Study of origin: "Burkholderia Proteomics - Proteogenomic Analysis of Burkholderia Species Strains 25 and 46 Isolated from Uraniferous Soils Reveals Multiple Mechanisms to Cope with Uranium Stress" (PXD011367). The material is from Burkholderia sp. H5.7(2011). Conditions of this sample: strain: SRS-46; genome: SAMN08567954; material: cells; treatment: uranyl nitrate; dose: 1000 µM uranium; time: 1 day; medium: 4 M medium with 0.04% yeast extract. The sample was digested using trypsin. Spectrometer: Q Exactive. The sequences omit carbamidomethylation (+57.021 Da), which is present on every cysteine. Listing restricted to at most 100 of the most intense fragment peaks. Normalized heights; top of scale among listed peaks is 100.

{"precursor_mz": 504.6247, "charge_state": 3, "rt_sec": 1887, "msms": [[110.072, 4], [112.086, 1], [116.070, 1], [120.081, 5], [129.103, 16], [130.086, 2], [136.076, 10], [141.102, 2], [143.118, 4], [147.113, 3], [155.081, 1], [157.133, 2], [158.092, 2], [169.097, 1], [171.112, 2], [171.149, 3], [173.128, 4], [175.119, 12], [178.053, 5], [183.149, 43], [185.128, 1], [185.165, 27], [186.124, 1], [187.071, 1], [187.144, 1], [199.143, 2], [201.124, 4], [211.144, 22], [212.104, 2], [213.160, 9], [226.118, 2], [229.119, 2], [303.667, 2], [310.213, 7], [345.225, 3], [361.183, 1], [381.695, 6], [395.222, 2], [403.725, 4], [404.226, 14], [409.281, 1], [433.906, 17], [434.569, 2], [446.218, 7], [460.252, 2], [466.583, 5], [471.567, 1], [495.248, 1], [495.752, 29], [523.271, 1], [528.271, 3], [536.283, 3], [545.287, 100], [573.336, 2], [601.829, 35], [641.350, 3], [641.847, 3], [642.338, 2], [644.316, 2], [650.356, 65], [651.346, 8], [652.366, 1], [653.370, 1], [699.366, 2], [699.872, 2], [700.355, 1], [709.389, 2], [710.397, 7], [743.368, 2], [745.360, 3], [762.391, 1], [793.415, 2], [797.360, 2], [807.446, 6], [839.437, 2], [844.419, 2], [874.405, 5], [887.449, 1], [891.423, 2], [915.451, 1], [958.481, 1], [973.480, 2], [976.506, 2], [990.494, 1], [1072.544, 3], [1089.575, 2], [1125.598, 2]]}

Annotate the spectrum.
175.119	y1
361.183	y3
762.391	y7
381.695	y7²⁺
891.423	y8
446.218	y8²⁺
990.494	y9
495.752	y9²⁺
1089.575	y10
545.287	y10²⁺
601.829	y11²⁺
650.356	y12²⁺
433.906	y12³⁺
213.160	b2
310.213	b3
158.092	y1-NH3
644.316	y6-NH3
745.360	y7-NH3
874.405	y8-NH3
973.480	y9-NH3
1072.544	y10-NH3
536.283	y10-H2O²⁺
641.350	y12-H2O²⁺
641.847	y12-NH3²⁺
185.165	a2
171.149	internal VV-CO
183.149	internal PI-CO
187.071	internal GE
199.143	internal VV
201.124	internal VE-CO
211.144	internal PI
229.119	internal VE
409.281	internal VPIV
112.086	immonium R-NH3

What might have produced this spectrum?
1. LVPIVVETSGRGER, near certain